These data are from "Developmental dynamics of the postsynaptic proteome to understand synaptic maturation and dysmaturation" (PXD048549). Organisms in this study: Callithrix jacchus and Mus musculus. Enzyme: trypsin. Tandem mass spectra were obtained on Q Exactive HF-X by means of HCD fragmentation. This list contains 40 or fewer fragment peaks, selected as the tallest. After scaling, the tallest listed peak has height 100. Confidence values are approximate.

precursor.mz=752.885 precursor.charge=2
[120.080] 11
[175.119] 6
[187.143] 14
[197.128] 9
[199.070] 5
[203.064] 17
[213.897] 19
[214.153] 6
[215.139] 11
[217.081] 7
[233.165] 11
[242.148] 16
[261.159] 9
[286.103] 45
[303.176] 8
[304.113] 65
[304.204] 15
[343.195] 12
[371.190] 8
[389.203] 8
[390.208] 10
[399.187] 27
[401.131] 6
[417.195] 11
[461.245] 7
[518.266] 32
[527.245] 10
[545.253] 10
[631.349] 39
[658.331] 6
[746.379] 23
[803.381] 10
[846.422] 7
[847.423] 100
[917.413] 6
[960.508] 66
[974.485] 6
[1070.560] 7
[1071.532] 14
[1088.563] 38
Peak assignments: 847.423 [y9], 960.508 [y10], 304.113 [b3], 286.103 [b3-H2O], 631.349 [y7], 1088.563 [y11], 518.266 [y6], 399.187 [b4-H2O], 746.379 [y8], 203.064 [b2], 242.148 [internal LQ], 1071.532 [y11-NH3], 187.143 [internal TL-CO], 343.195 [internal TLQ], 417.195 [b4], 215.139 [internal TL], 545.253 [b5], 527.245 [b5-H2O], 390.208 [y4], 197.128 [internal TL-H2O], 303.176 [y3], 389.203 [a4], 1070.560 [y11-H2O], 461.245 [y5], 217.081 [internal DT], 175.119 [y1], 214.153 [internal LQ-CO], 658.331 [b6], 199.070 [internal DT-H2O]
Suggested sequence: SDTLQITDLGASGAR
Probability correct: 0.99
Runners-up: -
Mods: none | Chemical formula: C61H105N19O25 | Calculated mass: 1503.7529 Da | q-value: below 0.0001 | Species: Callithrix jacchus | Measured neutral mass: 1503.755 Da | Stretches of unproven order: S1-D2, G13-A14